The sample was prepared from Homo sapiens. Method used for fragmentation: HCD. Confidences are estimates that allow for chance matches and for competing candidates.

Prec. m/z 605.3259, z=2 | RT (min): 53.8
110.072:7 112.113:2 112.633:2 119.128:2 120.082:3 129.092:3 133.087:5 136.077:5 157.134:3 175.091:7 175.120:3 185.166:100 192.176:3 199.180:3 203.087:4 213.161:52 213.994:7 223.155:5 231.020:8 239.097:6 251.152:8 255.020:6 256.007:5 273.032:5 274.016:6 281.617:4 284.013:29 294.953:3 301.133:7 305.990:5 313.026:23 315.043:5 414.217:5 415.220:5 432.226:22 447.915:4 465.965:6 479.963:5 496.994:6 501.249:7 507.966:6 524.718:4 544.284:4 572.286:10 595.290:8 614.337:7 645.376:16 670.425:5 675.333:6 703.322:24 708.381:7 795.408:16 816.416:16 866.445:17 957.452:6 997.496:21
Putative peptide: LVMASLYHIY [99%]
PTMs: none
Formula: C58H88N12O14S
Precursor mass error: +9.0 ppm
Intensity explained: 49%
Bond coverage: 6 of 9
Protein's organism: Homo sapiens
Measured neutral mass: 1208.637 Da
Order not fixed by the main ion series: L1-V2, H8-Y10
Peak labels:
110.072 imm H
136.077 imm Y
175.091 int(MA-28)
185.166 a2
203.087 int(MA)
213.161 b2
223.155 int(HI-28)
251.152 int(HI)
301.133 int(YH)
414.217 y3-18
432.226 y3
501.249 int(SLYH)
595.290 y4
708.381 y5
795.408 y6
866.445 y7